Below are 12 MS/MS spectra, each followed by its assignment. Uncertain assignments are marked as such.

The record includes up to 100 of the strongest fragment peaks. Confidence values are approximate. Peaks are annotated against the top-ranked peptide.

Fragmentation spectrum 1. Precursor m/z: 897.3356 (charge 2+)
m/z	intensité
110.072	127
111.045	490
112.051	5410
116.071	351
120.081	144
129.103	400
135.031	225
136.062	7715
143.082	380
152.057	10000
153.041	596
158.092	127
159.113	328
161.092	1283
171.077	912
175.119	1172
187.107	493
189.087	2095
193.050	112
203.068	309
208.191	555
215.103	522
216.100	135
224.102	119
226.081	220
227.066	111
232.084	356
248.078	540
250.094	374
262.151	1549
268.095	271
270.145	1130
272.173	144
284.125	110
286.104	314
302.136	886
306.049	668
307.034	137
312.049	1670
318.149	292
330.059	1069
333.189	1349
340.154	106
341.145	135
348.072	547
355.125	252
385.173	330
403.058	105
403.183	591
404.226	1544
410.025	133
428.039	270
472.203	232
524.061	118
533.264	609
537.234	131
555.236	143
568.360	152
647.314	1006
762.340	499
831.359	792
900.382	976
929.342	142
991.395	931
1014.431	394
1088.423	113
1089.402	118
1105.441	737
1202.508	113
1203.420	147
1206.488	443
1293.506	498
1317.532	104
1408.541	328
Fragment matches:
- 189.09: b(2)
- 262.15: y(2)
- 404.23: y(4)
- 333.19: y(3)
- 161.09: a(2)
- 175.12: y(1)
- 270.15: b(3)-18
- 647.31: y(6)
- 991.40: y(9)-98
- 171.08: b(2)-18
- 302.14: int(SVD)
- 831.36: y(8)-98
- 1105.44: y(10)-98
- 533.26: y(5)
- 403.18: b(4)
- 762.34: y(7)
- 1293.51: y(12)-98
- 1206.49: y(11)-98
- 385.17: b(4)-18
- 1408.54: y(13)-98
- 472.20: b(5)-18
- 1203.42: y(10)
- 929.34: y(8)
- 158.09: y(1)-17
- 284.13: int(SVD-18)
Peptide matches:
  TSVDSTNC[+57.0215]S[+79.9663]DNEAASR (confidence 99%)
Error: -0.3 ppm
Cleavages seen: 11 of 15

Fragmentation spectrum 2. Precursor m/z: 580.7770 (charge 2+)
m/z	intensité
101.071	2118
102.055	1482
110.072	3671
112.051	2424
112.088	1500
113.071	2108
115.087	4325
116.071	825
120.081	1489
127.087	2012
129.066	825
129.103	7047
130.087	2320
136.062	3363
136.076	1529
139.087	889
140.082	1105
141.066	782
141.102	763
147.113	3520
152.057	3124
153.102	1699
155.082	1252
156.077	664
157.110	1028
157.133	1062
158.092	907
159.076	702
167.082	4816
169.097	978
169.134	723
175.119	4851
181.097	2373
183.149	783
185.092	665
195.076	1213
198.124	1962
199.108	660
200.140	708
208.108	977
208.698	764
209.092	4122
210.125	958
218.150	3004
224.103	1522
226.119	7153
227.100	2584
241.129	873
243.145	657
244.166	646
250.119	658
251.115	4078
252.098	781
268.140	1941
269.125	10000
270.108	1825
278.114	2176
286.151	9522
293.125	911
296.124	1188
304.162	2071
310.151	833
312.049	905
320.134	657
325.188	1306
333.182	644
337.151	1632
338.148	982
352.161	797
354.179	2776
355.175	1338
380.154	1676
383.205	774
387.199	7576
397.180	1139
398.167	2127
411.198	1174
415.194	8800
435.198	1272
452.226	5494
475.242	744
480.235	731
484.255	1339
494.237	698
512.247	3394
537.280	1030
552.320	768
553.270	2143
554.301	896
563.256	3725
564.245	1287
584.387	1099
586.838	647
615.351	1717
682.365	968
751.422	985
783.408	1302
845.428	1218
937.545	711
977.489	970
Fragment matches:
- 286.15: y(2)-18
- 175.12: y(1)
- 110.07: imm H
- 304.16: y(2)
- 112.09: imm R-17
- 102.06: imm E
- 783.41: y(7)
- 537.28: y(4)-17
- 157.11: y(1)-18
- 682.37: y(6)
- 158.09: y(1)-17
- 554.30: y(4)
- 383.21: y(7)-18^2
- 475.24: y(9)-98^2
Peptide matches:
  IS[+79.9663]PTGALHER (confidence 85%)
Error: +0.7 ppm
Cleavages seen: 5 of 9

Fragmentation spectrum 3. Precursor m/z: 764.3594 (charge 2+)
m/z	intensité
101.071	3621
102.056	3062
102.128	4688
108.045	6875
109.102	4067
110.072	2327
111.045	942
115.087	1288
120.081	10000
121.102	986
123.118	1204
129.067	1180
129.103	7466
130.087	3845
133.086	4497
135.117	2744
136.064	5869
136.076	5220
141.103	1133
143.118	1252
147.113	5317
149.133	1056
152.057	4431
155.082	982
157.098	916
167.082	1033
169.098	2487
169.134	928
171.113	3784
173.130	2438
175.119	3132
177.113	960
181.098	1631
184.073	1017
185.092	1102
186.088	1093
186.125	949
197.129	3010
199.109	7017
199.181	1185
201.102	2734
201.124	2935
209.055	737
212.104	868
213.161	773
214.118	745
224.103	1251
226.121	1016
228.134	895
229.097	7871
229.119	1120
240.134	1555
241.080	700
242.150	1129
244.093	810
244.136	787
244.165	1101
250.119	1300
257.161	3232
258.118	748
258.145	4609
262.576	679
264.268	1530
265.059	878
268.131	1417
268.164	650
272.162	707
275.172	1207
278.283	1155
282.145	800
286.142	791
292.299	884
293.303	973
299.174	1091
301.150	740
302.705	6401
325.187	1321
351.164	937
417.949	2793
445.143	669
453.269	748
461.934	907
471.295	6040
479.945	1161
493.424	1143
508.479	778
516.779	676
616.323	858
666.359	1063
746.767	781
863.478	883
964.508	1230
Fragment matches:
- 129.10: y(1)-18
- 199.11: b(2)
- 471.30: y(4)
- 147.11: y(1)
- 136.08: imm Y
- 258.15: y(2)-17
- 130.09: y(1)-17
- 171.11: a(2)
- 101.07: imm Q
- 257.16: y(2)-18
- 181.10: b(2)-18
- 268.13: b(3)-98
- 325.19: int(PVQ)
- 964.51: y(8)
- 275.17: y(2)
- 863.48: y(7)
- 616.32: y(11)-98^2
- 445.14: b(4)-18
Peptide matches:
  TPS[+79.9663]PTTYQTPVQK (confidence 70%)
  TPSPT[+79.9663]TYQTPVQK (confidence 20%)

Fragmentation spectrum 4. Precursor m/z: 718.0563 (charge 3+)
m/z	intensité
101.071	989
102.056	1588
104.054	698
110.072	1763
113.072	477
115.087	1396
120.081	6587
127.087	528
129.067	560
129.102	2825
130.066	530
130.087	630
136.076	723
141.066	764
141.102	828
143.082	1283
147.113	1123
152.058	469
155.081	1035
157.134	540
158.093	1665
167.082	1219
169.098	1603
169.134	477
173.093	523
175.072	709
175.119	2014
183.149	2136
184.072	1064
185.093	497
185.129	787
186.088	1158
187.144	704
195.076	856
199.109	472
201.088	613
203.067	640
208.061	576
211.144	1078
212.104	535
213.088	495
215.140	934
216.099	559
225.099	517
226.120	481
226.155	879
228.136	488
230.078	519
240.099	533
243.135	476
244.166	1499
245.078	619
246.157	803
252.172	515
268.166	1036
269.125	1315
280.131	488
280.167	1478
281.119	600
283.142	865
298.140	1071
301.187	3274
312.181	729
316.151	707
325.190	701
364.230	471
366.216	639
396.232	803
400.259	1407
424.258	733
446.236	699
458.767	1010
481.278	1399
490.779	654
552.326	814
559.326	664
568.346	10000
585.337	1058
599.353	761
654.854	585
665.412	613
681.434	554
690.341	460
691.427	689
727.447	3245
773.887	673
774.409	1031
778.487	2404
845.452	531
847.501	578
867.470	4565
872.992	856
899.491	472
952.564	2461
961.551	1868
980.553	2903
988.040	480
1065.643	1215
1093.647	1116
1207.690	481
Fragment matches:
- 568.35: y(6)
- 867.47: b(8)
- 301.19: y(3)
- 980.55: b(9)
- 129.10: y(1)-18
- 952.56: a(9)
- 778.49: y(8)
- 961.55: y(10)-98
- 244.17: y(2)
- 400.26: y(4)
- 481.28: y(10)-98^2
- 1065.64: a(10)
- 147.11: y(1)
- 1093.65: b(10)
- 298.14: b(3)-18
- 585.34: b(5)
- 268.17: int(PAV)
- 226.16: y(2)-18
- 283.14: int(PAN)
- 424.26: y(9)-98^2
- 175.07: a(2)
- 316.15: b(3)
- 325.19: int(PAVG)
- 490.78: b(9)^2
- 203.07: b(2)
- 130.09: y(1)-17
- 847.50: y(9)-98
- 681.43: y(7)
- 228.14: int(AVG)
- 1207.69: b(11)
Peptide matches:
  DSIIRPANLLNS[+79.9663]PIPAVGPK (confidence 99%)
Error: +0.8 ppm
Cleavages seen: 14 of 19

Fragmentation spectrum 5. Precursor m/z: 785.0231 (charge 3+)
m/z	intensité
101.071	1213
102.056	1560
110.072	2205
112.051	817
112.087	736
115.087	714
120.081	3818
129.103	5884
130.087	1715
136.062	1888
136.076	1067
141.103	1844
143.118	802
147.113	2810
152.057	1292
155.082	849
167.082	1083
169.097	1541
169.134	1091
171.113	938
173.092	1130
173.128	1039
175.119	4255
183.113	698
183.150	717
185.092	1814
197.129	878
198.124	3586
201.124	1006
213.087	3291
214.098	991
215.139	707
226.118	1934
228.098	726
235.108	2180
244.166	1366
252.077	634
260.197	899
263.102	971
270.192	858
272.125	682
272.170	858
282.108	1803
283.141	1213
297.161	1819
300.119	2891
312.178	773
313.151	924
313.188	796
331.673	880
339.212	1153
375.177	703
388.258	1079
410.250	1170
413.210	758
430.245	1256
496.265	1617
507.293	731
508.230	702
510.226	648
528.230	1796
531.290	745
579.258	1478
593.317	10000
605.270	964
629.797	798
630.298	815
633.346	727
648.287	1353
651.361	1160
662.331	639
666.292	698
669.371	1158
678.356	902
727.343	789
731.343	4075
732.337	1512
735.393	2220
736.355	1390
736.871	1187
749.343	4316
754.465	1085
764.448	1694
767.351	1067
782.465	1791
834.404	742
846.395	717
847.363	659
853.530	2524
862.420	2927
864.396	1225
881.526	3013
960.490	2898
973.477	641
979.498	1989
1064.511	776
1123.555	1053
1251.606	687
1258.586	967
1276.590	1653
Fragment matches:
- 593.32: y(5)
- 749.34: b(7)-18
- 175.12: y(1)
- 881.53: b(9)-98
- 862.42: b(8)-18
- 300.12: int(PDS)
- 110.07: imm H
- 979.50: b(9)
- 297.16: y(5)^2
- 282.11: int(PDS-18)
- 528.23: int(PDSLD)
- 1276.59: y(12)-98
- 496.27: y(4)
- 579.26: b(5)
- 648.29: b(6)-18
- 864.40: y(8)-98
- 410.25: b(4)-98
- 669.37: b(7)-98
- 339.21: b(3)-98
- 767.35: b(7)
- 331.67: y(6)-98^2
- 270.19: b(2)
- 1064.51: y(10)-98
- 312.18: y(2)
- 112.09: imm R-17
- 375.18: b(7)-18^2
- 508.23: b(4)
- 666.29: b(6)
- 662.33: y(6)-98
Peptide matches:
  RLS[+79.9663]AASTIVPDSLDSS[+79.9663]PPSHR (confidence 95%)
Error: -1.6 ppm
Cleavages seen: 10 of 20

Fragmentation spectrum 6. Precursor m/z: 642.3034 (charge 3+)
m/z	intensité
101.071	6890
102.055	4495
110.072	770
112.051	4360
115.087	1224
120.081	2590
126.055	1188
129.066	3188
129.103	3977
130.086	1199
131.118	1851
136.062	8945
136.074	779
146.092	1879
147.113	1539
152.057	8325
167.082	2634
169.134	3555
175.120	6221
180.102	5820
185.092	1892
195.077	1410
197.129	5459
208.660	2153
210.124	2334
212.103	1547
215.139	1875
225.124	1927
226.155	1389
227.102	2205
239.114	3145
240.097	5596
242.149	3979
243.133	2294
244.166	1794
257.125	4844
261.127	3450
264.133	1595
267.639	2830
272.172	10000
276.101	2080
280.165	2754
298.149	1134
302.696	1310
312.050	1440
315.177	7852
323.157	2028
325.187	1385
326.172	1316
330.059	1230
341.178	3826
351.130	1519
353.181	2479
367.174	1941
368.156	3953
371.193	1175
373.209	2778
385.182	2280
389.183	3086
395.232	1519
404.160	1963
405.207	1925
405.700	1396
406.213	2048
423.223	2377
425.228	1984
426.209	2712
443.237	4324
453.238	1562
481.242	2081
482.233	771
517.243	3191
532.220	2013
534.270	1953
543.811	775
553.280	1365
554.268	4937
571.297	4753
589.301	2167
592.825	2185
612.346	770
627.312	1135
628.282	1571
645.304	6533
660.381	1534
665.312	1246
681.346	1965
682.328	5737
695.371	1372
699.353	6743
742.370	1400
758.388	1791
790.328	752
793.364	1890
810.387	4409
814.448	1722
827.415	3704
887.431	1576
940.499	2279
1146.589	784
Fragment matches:
- 315.18: y(3)-98
- 101.07: imm Q
- 699.35: y(6)-98
- 645.30: b(5)
- 175.12: y(1)
- 197.13: b(2)-64
- 571.30: y(5)-98
- 102.06: imm E
- 443.24: y(4)-98
- 827.42: y(7)-98
- 261.13: b(2)
- 517.24: b(4)
- 389.18: b(3)
- 353.18: int(QLE-18)
- 385.18: int(QQQ)
- 940.50: y(8)-98
- 532.22: int(M[+15.9949]QQQ)
- 404.16: int(M[+15.9949]QQ)
- 758.39: b(6)
- 887.43: b(7)
- 628.28: b(5)-17
- 325.19: b(3)-64
- 371.19: int(QLE)
Peptide matches:
  IM[+15.9949]QQQLELQQQQAS[+79.9663]R (confidence 99%)
Error: +0.5 ppm
Cleavages seen: 7 of 14

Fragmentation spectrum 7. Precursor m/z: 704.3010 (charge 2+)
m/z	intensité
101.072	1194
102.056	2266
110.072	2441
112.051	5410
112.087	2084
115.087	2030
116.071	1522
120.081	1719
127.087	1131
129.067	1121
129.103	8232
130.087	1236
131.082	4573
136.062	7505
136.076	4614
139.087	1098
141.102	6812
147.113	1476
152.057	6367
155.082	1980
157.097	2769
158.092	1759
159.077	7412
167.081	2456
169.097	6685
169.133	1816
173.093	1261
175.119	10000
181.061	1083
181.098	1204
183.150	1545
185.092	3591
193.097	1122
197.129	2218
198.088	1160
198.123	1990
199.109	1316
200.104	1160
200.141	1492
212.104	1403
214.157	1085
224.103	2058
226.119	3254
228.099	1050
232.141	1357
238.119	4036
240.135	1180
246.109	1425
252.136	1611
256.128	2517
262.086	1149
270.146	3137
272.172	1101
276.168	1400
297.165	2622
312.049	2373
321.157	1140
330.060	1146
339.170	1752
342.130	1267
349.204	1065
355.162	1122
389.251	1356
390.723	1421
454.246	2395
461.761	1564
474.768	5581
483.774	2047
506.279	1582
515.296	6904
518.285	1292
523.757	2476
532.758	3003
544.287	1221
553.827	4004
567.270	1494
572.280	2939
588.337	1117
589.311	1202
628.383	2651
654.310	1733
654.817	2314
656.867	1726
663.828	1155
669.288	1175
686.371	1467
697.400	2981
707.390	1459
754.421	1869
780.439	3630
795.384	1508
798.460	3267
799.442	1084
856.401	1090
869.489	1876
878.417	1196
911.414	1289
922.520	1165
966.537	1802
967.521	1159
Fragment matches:
- 175.12: y(1)
- 159.08: b(2)
- 515.30: y(5)-98
- 131.08: a(2)
- 532.76: y(10)-98^2
- 628.38: y(6)-98
- 112.09: imm R-17
- 158.09: y(1)-17
- 795.38: y(7)-98
- 246.11: b(3)
- 276.17: y(2)
- 389.25: y(3)
- 228.10: b(3)-18
Peptide matches:
  SASPATS[+79.9663]IGS[+79.9663]LTR (confidence 85%)
  SASPAT[+79.9663]SIGS[+79.9663]LTR (confidence 10%)
Error: +2.2 ppm
Cleavages seen: 5 of 12

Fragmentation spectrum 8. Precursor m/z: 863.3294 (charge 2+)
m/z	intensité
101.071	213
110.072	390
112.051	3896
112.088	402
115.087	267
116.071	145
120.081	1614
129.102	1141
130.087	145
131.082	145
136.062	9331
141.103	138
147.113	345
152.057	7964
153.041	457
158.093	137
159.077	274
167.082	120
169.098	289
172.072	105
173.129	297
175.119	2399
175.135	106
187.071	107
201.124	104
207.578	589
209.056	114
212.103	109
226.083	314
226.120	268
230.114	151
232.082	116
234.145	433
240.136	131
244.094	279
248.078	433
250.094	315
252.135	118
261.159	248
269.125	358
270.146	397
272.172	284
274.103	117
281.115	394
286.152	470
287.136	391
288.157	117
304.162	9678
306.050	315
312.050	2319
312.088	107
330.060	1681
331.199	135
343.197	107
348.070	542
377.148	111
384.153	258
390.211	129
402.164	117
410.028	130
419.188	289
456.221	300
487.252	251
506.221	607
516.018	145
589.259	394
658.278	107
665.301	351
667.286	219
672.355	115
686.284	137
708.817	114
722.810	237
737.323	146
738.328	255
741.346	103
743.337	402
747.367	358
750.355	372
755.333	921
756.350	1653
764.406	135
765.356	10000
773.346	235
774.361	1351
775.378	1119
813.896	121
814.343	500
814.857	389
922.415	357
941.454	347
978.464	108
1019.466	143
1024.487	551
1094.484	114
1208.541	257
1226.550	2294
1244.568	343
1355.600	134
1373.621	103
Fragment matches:
- 304.16: y(2)
- 175.12: y(1)
- 775.38: b(7)
- 506.22: y(4)
- 814.34: precursor-98^2
- 286.15: y(2)-18
- 112.09: imm R-17
- 270.15: b(3)-18
- 589.26: y(5)-98
- 287.14: y(2)-17
- 941.45: b(9)-98
- 173.13: a(2)
- 158.09: y(1)-17
- 402.16: y(3)-17
- 288.16: b(3)
- 377.15: int(SSMA)
- 201.12: b(2)
Peptide matches:
  LSSMAERPS[+79.9663]T[+79.9663]SDER (confidence 90%)
  LSSMAERPS[+79.9663]TS[+79.9663]DER (confidence 5%)
Error: -2.1 ppm
Cleavages seen: 6 of 13

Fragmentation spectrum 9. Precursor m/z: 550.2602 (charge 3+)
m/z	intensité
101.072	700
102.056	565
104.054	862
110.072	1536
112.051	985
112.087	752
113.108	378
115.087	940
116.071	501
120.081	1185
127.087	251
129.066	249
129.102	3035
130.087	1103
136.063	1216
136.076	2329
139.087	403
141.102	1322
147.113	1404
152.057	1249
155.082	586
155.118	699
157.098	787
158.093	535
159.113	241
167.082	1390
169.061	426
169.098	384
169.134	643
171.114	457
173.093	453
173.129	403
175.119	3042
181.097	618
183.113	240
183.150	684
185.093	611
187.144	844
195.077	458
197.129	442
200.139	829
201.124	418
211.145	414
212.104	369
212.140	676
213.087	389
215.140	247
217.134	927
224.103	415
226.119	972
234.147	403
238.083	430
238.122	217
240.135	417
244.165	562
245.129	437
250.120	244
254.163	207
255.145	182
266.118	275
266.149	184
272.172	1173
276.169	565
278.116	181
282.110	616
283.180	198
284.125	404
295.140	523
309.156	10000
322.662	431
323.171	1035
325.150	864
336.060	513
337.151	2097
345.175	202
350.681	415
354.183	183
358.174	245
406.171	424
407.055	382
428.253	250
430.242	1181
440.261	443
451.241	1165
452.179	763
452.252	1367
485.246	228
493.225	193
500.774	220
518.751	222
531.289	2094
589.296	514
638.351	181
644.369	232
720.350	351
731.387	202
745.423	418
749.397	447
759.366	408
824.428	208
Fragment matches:
- 175.12: y(1)
- 531.29: y(5)
- 430.24: y(4)
- 200.14: b(2)
- 112.09: imm R-17
- 276.17: y(2)
- 158.09: y(1)-17
- 745.42: y(7)
- 183.11: b(2)-17
- 644.37: y(6)
- 283.18: b(3)-18
- 266.15: y(5)^2
Peptide matches:
  KATAT[+79.9663]S[+79.9663]IATITGPTR (confidence 40%)
  KAT[+79.9663]ATS[+79.9663]IATITGPTR (confidence 30%)
  KAT[+79.9663]AT[+79.9663]SIATITGPTR (confidence 10%)
  KATATS[+79.9663]IAT[+79.9663]ITGPTR (confidence 5%)

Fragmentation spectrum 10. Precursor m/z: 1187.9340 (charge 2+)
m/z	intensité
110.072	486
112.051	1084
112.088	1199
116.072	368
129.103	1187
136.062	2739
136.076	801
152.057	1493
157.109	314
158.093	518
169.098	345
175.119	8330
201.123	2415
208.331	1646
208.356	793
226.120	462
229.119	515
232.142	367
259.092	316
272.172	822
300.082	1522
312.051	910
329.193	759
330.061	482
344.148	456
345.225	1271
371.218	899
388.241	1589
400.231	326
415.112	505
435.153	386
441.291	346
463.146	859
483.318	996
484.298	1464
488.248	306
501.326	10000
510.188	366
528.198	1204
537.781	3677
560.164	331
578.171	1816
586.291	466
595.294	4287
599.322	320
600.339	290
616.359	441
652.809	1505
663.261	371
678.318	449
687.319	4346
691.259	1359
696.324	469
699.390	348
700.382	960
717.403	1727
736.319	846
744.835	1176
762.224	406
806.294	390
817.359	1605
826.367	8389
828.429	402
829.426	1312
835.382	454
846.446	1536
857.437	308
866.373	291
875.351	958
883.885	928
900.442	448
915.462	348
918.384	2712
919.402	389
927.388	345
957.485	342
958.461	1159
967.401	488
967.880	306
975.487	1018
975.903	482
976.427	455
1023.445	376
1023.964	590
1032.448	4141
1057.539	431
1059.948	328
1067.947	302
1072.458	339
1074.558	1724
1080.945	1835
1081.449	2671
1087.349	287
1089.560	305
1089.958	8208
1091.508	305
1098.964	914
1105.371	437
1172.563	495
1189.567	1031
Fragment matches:
- 501.33: y(4)
- 826.37: y(14)-98^2
- 175.12: y(1)
- 687.32: y(12)-98^2
- 595.29: y(10)^2
- 537.78: y(9)^2
- 201.12: a(2)
- 717.40: y(6)
- 1074.56: y(9)
- 388.24: y(3)
- 846.45: y(7)
- 652.81: y(11)^2
- 484.30: y(4)-17
- 691.26: b(6)-98
- 829.43: y(7)-17
- 528.20: b(5)-98
- 112.09: imm R-17
- 744.84: y(13)-98^2
- 958.46: y(8)-17
- 975.49: y(8)
- 483.32: y(4)-18
- 700.38: y(6)-17
- 875.35: y(14)^2
- 883.89: y(15)-98^2
- 371.22: y(3)-17
- 136.08: imm Y
- 158.09: y(1)-17
- 229.12: b(2)
- 1172.56: y(10)-17
- 586.29: y(10)-18^2
- 344.15: b(3)
- 616.36: y(5)
- 1057.54: y(9)-17
- 828.43: y(7)-18
- 806.29: b(7)-98
- 699.39: y(6)-18
- 957.49: y(8)-18
- 599.32: y(5)-17
- 259.09: int(EE)
- 157.11: y(1)-18
Peptide matches:
  DLDS[+79.9663]DYDS[+79.9663]DDVEETDIGRR (confidence 99%)
Error: +0.5 ppm
Cleavages seen: 13 of 18

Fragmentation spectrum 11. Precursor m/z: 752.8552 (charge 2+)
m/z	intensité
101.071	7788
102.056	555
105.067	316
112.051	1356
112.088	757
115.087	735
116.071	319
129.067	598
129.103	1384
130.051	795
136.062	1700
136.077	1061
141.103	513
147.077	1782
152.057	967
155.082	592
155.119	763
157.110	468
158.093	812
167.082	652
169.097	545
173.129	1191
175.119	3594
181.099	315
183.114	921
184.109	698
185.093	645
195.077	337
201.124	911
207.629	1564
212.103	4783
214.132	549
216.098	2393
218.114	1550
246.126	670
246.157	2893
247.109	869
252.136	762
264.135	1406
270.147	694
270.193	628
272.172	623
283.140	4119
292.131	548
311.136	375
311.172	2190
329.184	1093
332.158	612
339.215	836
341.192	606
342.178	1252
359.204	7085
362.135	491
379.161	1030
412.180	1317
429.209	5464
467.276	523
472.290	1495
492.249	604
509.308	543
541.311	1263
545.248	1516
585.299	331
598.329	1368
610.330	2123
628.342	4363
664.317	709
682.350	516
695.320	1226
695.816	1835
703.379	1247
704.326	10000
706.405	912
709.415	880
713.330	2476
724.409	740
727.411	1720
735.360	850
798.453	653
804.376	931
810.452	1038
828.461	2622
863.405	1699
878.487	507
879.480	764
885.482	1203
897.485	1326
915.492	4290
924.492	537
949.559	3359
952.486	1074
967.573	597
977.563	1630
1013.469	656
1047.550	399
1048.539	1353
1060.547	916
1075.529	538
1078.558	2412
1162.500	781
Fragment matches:
- 101.07: imm Q
- 359.20: y(3)
- 628.34: y(6)-98
- 915.49: y(9)-98
- 175.12: y(1)
- 828.46: y(8)-98
- 1078.56: y(10)-98
- 311.17: b(3)-18
- 727.41: y(7)-98
- 472.29: y(4)
- 1048.54: b(10)-98
- 541.31: y(5)-98
- 342.18: y(3)-17
- 173.13: a(2)
- 329.18: b(3)
- 136.08: imm Y
- 379.16: int(SQY)
- 183.11: b(2)-18
- 201.12: b(2)
- 158.09: y(1)-17
- 112.09: imm R-17
- 1013.47: y(9)
- 341.19: y(3)-18
- 492.25: b(4)
- 157.11: y(1)-18
Peptide matches:
  LSQYSTVSS[+79.9663]IPSR (confidence 90%)
  LSQYSTVS[+79.9663]SIPSR (confidence 10%)
Error: -0.8 ppm
Cleavages seen: 6 of 12

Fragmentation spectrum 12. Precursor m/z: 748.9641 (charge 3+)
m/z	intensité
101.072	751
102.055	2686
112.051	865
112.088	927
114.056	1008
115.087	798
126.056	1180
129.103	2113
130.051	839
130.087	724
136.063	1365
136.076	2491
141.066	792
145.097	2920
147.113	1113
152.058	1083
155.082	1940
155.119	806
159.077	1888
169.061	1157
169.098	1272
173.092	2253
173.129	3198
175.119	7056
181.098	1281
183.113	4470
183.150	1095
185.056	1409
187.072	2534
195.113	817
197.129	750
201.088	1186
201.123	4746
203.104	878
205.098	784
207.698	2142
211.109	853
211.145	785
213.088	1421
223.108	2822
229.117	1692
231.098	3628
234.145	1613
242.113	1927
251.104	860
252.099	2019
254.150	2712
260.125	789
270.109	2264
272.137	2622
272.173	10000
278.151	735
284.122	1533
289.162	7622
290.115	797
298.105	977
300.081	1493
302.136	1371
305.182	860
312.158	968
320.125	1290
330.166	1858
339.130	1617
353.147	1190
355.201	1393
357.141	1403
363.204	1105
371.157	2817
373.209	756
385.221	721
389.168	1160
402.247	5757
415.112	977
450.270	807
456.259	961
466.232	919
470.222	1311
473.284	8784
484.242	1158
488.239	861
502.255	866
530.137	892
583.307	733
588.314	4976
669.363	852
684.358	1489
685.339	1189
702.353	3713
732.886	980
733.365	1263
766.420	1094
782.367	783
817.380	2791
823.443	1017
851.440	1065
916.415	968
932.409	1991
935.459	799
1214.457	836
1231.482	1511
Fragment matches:
- 473.28: y(4)
- 289.16: y(2)
- 175.12: y(1)
- 402.25: y(3)
- 588.31: y(5)
- 201.12: b(2)
- 183.11: b(2)-18
- 702.35: y(6)
- 173.13: a(2)
- 817.38: y(7)
- 254.15: b(3)-18
- 102.06: imm E
- 272.14: y(2)-17
- 932.41: y(8)
- 242.11: int(SAT-18)
- 330.17: int(TEV)
- 284.12: int(ATE-18)
- 1231.48: y(11)-98
- 355.20: b(4)-18
- 302.14: int(ATE)
- 389.17: int(SATE)
- 484.24: b(5)-18
- 312.16: int(TEV-18)
- 456.26: y(4)-17
- 112.09: imm R-17
- 502.26: b(5)
- 260.13: int(SAT)
- 373.21: b(4)
- 583.31: b(6)-18
- 385.22: y(3)-17
Peptide matches:
  LSATEVEGEDS[+79.9663]DDDNDALNR (confidence 99%)
Error: +0.1 ppm
Cleavages seen: 11 of 19

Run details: Sample species: Neurospora crassa. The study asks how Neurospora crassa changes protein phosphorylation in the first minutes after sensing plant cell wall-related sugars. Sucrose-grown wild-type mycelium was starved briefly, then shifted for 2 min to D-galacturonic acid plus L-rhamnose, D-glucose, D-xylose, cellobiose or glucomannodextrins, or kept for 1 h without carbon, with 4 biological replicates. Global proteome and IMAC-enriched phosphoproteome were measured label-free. Protease for the digest: trypsin. Data acquired on Q Exactive.